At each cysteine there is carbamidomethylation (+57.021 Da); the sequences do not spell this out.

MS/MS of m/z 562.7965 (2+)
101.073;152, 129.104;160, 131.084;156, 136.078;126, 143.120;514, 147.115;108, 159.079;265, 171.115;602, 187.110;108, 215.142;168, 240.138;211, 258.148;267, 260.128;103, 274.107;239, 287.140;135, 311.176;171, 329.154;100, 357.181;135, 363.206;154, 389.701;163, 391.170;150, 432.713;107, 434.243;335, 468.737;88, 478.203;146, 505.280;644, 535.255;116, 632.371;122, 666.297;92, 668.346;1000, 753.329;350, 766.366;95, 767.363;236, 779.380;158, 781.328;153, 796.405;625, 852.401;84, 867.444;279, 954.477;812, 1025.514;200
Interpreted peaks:
363.206 → y(3)
434.243 → y(4)
505.280 → y(5)
668.346 → y(6)
796.405 → y(7)
867.444 → y(8)
954.477 → y(9)
1025.514 → y(10)
171.115 → b(2)
258.148 → b(3)
779.380 → y(7)-NH3
389.701 → y(7)-H2O(2+)
468.737 → y(9)-H2O(2+)
240.138 → b(3)-H2O
311.176 → b(4)-H2O
143.120 → a(2)
131.084 → int AS-CO
159.079 → int AS
260.128 → int ATS
287.140 → int SAQ
101.073 → immonium Q
136.078 → immonium Y
Top hit: VASAQYAATSR
Estimated probability: 99%
Close rivals: -
Modified residues: none; Theoretical neutral mass: 1123.5622 Da; Explained intensity: 73%; Bonds covered: 8 of 10; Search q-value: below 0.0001; Precursor neutral mass: 1123.578 Da

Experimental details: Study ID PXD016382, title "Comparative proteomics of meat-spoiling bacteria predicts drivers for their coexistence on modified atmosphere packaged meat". Experimental condition: material: bacterial cells; medium: meat simulation medium; time: exponential growth phase. The peptides result from digestion with trypsin. Which instrument and fragmentation? Q Exactive HF-X and HCD.